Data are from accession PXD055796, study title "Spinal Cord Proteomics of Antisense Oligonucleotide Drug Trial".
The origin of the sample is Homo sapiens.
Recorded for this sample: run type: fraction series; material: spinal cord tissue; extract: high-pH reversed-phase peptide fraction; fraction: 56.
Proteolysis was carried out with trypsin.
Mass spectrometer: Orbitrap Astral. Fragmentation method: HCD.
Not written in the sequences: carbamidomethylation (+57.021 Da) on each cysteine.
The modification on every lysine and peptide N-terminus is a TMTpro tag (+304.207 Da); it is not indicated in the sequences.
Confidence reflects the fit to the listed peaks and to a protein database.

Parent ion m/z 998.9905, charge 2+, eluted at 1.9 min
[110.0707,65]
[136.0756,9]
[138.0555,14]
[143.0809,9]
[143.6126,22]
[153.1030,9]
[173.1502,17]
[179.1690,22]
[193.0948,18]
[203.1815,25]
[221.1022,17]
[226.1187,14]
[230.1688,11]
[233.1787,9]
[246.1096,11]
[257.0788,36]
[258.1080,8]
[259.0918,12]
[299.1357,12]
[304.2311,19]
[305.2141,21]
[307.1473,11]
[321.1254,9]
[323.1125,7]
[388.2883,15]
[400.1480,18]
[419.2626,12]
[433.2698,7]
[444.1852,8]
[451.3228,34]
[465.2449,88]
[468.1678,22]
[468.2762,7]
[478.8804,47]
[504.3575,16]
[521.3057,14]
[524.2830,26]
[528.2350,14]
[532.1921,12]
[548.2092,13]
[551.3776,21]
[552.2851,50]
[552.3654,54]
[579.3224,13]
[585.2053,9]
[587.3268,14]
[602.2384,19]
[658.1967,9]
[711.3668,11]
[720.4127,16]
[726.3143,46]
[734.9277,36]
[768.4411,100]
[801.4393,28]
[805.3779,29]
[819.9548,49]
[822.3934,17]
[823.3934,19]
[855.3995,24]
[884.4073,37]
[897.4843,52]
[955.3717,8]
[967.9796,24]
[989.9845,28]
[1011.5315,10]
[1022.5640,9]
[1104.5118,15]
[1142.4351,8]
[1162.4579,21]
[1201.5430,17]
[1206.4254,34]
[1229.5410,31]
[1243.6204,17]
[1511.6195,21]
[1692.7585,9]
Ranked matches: {"CSPSSYNESETK": 0.99}
Formula: C71[13C]14H135N17[15N]4O31S
Theoretical neutral mass: 1995.9705 Da
Matched intensity: 32%
Bonds covered: 7 of 11
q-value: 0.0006
Source protein: Kinesin-1 heavy chain (KIF5B, P33176)
Taxon: Homo sapiens
Cleavage: one end was not made by the enzyme
Residues whose order the peaks leave open: S2-S5, S9-E10
Peak assignments:
* 136.0756 = immonium Y
* 305.2141 = whole tag
* 451.3228 = y1
* 465.2449 = b1
* 524.2830 = a2
* 552.3654 = y2
* 768.4411 = y4
* 805.3779 = b5-H2O
* 823.3934 = b5
* 897.4843 = y5
* 989.9845 = p-H2O²⁺
* 1011.5315 = y6
* 1201.5430 = a8
* 1229.5410 = b8
* 1243.6204 = y8-H2O